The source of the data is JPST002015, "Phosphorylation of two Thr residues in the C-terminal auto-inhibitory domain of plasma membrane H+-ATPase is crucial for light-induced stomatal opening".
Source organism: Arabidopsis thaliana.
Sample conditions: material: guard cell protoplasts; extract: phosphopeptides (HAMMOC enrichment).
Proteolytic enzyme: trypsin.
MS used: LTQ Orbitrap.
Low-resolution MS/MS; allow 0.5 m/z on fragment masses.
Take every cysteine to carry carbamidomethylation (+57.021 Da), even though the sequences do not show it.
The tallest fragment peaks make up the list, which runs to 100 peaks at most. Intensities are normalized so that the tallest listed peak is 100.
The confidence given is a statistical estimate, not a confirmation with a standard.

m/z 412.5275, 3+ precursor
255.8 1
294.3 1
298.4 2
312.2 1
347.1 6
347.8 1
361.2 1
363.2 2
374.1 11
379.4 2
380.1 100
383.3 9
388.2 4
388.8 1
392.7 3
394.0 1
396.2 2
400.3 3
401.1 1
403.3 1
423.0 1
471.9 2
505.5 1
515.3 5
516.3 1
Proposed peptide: RHS[Phospho]FISSHGK (confident)
Mods: phosphorylation on S3; Chemical formula: C50H79N18O17P; Error: -0.1 ppm; Bonds covered: 2 of 9; Order taken from the database: R1-S3, F4-I5, S6-K10
Fragment ions: {"380.1": "prec-H3PO4+++", "388.2": "y7++", "515.3": "y5+", "516.3": "y5+ 13C"}